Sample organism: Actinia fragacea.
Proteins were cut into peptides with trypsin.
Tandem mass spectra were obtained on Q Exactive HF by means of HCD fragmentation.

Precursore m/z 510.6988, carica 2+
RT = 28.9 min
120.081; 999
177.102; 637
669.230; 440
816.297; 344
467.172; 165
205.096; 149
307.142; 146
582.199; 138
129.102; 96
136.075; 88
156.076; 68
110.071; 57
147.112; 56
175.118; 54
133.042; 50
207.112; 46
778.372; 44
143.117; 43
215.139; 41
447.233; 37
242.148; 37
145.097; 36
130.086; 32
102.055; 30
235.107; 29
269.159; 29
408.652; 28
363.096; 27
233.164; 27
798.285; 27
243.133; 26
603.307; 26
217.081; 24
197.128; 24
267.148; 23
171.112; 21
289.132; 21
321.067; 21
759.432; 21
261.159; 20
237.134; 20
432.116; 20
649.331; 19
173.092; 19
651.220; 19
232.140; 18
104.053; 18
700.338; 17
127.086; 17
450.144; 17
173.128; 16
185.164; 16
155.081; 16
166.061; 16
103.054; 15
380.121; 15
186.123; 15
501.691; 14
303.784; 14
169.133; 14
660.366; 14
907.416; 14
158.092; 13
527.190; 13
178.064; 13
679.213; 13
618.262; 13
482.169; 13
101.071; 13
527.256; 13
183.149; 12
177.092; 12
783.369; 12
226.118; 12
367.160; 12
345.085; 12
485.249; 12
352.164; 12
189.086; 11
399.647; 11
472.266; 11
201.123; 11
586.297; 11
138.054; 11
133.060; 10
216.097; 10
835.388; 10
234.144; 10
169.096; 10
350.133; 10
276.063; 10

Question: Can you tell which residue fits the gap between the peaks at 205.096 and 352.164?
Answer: A gap of 147.068 fits phenylalanine (F), residue mass 147.068.

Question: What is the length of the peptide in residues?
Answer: Length: 8 residues.

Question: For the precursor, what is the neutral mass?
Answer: The calculation (m/z − 1.00728) × 2 returns 1019.383 Da.

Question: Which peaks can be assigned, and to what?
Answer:
| m/z | ion |
|---|---|
| 147.11 | y1 +K |
| 307.14 | y2 +C[Carbamidomethyl] |
| 467.17 | y3 +C[Carbamidomethyl] |
| 582.20 | y4 +D |
| 669.23 | y5 +S |
| 816.30 | y6 +F |
| 408.65 | y6 2+ |
| 205.10 | b2 +GF |
| 352.16 | b3 +F |
| 129.10 | y1-H2O |
| 130.09 | y1-NH3 |
| 289.13 | y2-H2O |
| 450.14 | y3-NH3 |
| 651.22 | y5-H2O |
| 798.29 | y6-H2O |
| 399.65 | y6-H2O 2+ |
| 177.10 | a2 |
| 501.69 | prec-H2O 2+ |
| 207.11 | FS-CO internal |
| 235.11 | FS internal |
| 276.06 | DC[Carbamidomethyl] internal |
| 321.07 | C[Carbamidomethyl]C[Carbamidomethyl] internal |
| 345.09 | SDC[Carbamidomethyl]-H2O internal |
| 350.13 | FSD internal |
| 363.10 | SDC[Carbamidomethyl] internal |
| 120.08 | imm F |
| 133.04 | imm C(cam) |

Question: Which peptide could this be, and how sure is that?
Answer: GFFSDC[Carbamidomethyl]C[Carbamidomethyl]K
Estimated confidence: 99%
Close rivals: none found

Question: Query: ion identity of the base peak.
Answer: m/z 120.081 = imm F; the immonium ion of phenylalanine.

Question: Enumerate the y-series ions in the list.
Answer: y1, y2, y3, y4, y5 and y6.

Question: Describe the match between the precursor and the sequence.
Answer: Against the calculated m/z of 510.6993, the error is -1.0 ppm.